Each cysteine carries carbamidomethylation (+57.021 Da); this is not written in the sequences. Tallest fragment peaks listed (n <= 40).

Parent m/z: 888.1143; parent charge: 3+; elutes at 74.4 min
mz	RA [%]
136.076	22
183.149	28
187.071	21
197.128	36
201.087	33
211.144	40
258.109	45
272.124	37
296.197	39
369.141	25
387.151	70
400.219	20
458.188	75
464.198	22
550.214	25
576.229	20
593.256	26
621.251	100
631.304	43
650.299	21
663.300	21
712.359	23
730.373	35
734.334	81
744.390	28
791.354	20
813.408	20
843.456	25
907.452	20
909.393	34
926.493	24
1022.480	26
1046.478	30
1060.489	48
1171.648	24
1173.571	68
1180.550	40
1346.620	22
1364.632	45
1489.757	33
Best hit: KGEESSINTNIPLVSAIMQSVSDDK (90%)
Mods: none
Chemical formula: C111H188N30O43S
Monoisotopic mass: 2661.3167 Da
Mass error: +1.6 ppm
Cleavages seen: 7 of 24
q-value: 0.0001
From protein: IMP dehydrogenase (GQ588_07960, A0A857DIY5)
Organism: Dehalobacter restrictus
Order taken from the database: K1-N10, P12-V14, S15-A16, M18-Q19, S20-V21, S22-K25
Identified fragments: y4 = 464.198, y12-H2O^2 = 631.304, y6 = 650.299, y8 = 909.393, y9 = 1022.480, b10 = 1060.489, b11 = 1173.571, y11 = 1180.550, y14 = 1489.757

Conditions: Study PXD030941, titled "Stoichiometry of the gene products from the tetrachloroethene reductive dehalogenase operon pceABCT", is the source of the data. The analysed material came from Dehalobacter restrictus. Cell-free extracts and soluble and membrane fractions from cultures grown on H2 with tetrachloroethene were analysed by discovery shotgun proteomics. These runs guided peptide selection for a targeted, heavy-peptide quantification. Proteins were digested with trypsin. The measurements used Orbitrap Exploris 480 as the mass spectrometer and HCD for fragmentation.